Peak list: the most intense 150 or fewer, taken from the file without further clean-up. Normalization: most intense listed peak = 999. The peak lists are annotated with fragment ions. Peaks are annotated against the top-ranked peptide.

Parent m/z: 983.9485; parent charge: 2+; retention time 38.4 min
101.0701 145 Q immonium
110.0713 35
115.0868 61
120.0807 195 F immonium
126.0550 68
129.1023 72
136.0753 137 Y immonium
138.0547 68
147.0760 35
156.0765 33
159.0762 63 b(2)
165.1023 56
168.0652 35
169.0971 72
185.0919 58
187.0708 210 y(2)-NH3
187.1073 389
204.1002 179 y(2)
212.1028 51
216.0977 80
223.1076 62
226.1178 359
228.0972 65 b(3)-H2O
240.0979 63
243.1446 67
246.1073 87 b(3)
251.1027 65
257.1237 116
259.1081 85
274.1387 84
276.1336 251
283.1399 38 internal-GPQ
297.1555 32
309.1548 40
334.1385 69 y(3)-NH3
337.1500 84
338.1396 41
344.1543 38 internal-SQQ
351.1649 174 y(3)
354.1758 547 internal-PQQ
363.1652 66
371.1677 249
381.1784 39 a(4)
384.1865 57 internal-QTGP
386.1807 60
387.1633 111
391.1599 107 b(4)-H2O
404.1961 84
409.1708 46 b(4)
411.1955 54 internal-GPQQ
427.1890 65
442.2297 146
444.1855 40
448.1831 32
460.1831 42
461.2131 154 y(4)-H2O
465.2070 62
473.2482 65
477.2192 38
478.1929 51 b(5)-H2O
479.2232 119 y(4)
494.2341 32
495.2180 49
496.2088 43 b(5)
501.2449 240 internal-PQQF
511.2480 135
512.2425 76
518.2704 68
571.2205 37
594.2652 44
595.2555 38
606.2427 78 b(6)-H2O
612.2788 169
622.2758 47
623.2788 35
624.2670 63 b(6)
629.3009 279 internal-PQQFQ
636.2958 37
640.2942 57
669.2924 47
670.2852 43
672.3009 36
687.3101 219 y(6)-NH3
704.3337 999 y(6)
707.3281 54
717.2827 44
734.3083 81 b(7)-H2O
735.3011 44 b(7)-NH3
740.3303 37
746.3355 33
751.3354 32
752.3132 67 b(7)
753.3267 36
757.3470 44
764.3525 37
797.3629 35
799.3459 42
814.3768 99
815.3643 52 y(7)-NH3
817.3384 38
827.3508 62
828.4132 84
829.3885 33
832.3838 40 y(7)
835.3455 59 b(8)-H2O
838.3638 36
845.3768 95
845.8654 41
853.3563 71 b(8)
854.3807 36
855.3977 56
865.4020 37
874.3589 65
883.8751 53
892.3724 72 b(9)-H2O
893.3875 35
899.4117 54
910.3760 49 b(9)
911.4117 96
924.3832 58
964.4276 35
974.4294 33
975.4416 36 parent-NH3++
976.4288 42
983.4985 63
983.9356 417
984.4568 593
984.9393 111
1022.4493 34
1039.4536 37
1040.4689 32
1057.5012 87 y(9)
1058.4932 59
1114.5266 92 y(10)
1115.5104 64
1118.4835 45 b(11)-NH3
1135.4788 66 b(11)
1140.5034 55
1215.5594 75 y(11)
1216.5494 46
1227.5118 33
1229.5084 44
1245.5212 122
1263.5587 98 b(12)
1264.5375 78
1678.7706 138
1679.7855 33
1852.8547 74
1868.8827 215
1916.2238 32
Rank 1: SASYSQQTGPQQPQQFQG (confidence 0.99)
Modifications: none
Elemental formula: C83H123N25O31
Matched intensity: 40%
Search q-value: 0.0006
Protein match: TFG protein (Tfg, Q9Z1A1)
Residues: 270-287
Observed mass: 1965.882 Da

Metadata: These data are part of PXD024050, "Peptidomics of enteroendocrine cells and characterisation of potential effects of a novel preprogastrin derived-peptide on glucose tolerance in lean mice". The sample originates from Mus musculus. Prep note: protease digestion skipped. The instrument was Q Exactive.